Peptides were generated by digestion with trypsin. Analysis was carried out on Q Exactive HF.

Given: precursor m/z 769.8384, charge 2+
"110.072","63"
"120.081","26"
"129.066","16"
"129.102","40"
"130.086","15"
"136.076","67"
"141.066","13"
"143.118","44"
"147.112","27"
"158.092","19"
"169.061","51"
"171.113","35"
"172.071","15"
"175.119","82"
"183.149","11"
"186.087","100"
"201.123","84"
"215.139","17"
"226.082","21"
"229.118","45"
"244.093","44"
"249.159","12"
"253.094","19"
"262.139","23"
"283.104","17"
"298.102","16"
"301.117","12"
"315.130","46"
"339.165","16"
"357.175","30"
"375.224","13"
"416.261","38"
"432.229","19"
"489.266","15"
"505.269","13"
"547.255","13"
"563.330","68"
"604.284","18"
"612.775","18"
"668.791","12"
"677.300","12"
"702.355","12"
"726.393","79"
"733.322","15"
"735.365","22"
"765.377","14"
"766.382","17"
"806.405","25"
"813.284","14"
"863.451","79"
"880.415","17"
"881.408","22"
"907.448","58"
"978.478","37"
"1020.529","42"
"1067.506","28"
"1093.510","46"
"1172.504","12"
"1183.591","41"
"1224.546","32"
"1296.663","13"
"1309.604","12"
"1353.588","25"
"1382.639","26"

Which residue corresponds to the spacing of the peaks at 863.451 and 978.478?
A difference of 115.027 is observed; it matches aspartate (D), residue mass 115.027.

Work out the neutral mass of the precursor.
Take the m/z, subtract 1.00728, multiply what remains by 2, and you get 1537.662 Da.

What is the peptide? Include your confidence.
GQEMDDHYFGAIR
Confidence: 99%

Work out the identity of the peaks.
y1 = 175.119 | y4 = 416.261 | y5 = 563.330 | y6 = 726.393 | y7 = 863.451 | y7(2+) = 432.229 | y8 = 978.478 | y9 = 1093.510 | y9(2+) = 547.255 | y10 = 1224.546 | y10(2+) = 612.775 | y11 = 1353.588 | y11(2+) = 677.300 | b2 = 186.087 | b3 = 315.130 | b7 = 813.284 | b2-NH3 = 169.061 | b3-NH3 = 298.102 | a2 = 158.092 | int GA = 129.066 | int DH = 253.094 | imm H = 110.072 | imm F = 120.081 | imm Y = 136.076

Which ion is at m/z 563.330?
The ion observed at m/z 563.330 is y5. It represents the last 5 residues (FGAIR), charge 1+.

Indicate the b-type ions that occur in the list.
b2, b3 and b7.